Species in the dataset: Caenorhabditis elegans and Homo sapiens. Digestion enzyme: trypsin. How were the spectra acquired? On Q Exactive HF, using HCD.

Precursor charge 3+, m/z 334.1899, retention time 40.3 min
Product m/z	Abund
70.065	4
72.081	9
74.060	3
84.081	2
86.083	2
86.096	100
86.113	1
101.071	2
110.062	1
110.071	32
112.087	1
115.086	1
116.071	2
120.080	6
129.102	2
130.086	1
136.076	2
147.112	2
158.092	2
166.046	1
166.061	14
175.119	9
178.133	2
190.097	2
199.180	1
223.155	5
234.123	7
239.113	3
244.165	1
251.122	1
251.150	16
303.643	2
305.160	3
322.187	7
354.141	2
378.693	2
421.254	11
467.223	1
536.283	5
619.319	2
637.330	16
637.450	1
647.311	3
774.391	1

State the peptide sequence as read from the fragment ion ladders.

Precursor m/z 334.1899 at 3+ works out to 999.548 Da neutral mass.

For the y series, read from the C-terminus and start from water plus a proton (19.018):
y1 175.119: +156.101 = R
y2 322.187: +147.068 = F
y3 421.254: +99.067 = V
y4 536.283: +115.029 = D
y5 637.330: +101.047 = T
y6 774.391: +137.061 = H
MH+ minus the last y ion: 226.16 = a mass that would fit L/I + L/I

Together the steps give [gap 226.16]HTDVFR, with each open stretch written as its mass.

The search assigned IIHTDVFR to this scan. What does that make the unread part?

The gap of 226.16 is II, calculated 226.168.
Calculated mass 999.550 Da; observed 999.548 Da.

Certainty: confident
Annotated peaks:
Imm-L/I	86.096
Imm-H	110.071
y5	637.330
int. IH	251.150
y3	421.254
y1	175.119
Imm-V	72.081
y2	322.187
Imm-F	120.080
y4	536.283
int. IH-CO	223.155
y2-NH3	305.160
Imm-T	74.060
int. HT	239.113
y1-NH3	158.092
int. HTD	354.141
y5-H2O	619.319
y6-H2O²⁺	378.693
a2	199.180
Imm-R-NH3	112.087
y6	774.391
int. IHTD	467.223